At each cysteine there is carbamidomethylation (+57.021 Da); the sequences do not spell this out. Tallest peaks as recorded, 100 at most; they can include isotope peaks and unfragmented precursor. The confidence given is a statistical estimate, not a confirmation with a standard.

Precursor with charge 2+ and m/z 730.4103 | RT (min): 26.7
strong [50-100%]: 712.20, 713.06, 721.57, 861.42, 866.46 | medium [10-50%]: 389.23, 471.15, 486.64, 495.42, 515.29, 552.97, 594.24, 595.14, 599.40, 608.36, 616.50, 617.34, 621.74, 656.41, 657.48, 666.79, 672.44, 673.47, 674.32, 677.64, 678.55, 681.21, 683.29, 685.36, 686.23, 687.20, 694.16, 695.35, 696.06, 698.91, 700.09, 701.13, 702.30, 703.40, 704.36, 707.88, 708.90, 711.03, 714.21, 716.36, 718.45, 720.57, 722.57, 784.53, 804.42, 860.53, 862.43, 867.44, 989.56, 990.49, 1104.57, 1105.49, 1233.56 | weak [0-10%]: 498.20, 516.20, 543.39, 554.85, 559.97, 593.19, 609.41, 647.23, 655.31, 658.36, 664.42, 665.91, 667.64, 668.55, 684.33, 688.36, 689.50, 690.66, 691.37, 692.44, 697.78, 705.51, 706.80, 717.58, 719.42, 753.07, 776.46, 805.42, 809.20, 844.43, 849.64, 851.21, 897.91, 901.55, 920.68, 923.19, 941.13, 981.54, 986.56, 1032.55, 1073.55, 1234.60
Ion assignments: y4+ (515.29), y5+ +T (616.50), y6+ +S (703.40), y7+ +T (804.42), y8+ +G (861.42), y9+ +K (989.56), y9++ (495.42), y10+ +D (1104.57), y10++ (552.97), y11+ +E (1233.56), y11++ (617.34), b4+ (471.15), b5+ +K (599.40), b6+ +G (656.41), b10+ (1073.55), y4-NH3+ (498.20), precursor-H2O++ (721.57), y7+ isotope (805.42), y8+ isotope (862.43), y9+ isotope (990.49), y11+ isotope (1234.60)
Sequences that fit:
* LLEDKGTSTQLVR [near certain]
Mods: none; Formula: C62H110N18O22; Share of listed intensity explained: 30%; Backbone bonds with an ion: 9 of 12; Protein: Cell cycle progression protein 1 (Ccpg1, Q640L3); Protein positions: 336-348; Organism: Mus musculus; Precursor neutral mass: 1458.806 Da

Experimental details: The sample originates from Mus musculus. Recorded for this sample: material: pulmonary artery smooth muscle cells; genotype: BMPR2 mutant, PERK conditional knockout; treatment: hypoxia. Digestion was done with trypsin. Spectra from Orbitrap Fusion ETD. Fragment tolerance: 0.5 m/z.